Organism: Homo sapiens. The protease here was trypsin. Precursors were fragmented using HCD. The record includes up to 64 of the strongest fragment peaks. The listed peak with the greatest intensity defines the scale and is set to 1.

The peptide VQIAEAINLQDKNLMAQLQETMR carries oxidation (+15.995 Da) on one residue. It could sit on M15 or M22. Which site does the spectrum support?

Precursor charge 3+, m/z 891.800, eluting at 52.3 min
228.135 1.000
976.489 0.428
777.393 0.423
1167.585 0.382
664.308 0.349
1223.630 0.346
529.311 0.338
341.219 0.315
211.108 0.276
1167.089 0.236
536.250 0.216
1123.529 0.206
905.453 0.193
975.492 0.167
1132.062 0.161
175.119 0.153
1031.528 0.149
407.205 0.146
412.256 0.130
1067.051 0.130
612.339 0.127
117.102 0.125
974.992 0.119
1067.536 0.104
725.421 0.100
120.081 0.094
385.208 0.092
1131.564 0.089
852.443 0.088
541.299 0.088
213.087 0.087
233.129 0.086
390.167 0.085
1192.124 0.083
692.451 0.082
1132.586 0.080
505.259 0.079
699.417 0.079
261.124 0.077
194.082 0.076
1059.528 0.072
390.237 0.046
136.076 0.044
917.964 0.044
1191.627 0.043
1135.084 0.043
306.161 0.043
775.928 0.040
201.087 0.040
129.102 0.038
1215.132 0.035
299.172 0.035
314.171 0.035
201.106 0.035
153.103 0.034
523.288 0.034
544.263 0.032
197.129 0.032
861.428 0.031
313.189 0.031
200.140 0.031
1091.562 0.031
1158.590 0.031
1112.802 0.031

When tested against y5 at 664.308, y6 at 777.393 and y8 at 976.489, the placement at M15 holds and the placement at M22 does not. Site: M15. Peptide: VQIAEAINLQDKNLM(ox)AQLQETMR.

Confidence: 0.99
Marked peaks:
175.119 → y1
200.140 → a2
201.087 → AE internal
211.108 → b2-NH3
228.135 → b2
299.172 → AIN internal
306.161 → y2
313.189 → QIA internal
314.171 → IAE internal
341.219 → b3
385.208 → IAEA internal
407.205 → y3
412.256 → b4
523.288 → b5-H2O
536.250 → y4
541.299 → b5
612.339 → b6
664.308 → y5
725.421 → b7
775.928 → b14²⁺
777.393 → y6
861.428 → y14²⁺
905.453 → y7
917.964 → y15²⁺
974.992 → y16²⁺
975.492 → y16²⁺ 13C
976.489 → y8
1031.528 → y17²⁺
1059.528 → y9-CH4SO
1067.051 → y18²⁺
1123.529 → y9
1131.564 → y19²⁺
1132.062 → y19²⁺ 13C
1135.084 → y20-CH4SO²⁺
1167.089 → y20²⁺
1167.585 → y20²⁺ 13C
1191.627 → y21-CH4SO²⁺
1192.124 → y21-CH4SO²⁺ 13C
1223.630 → y21²⁺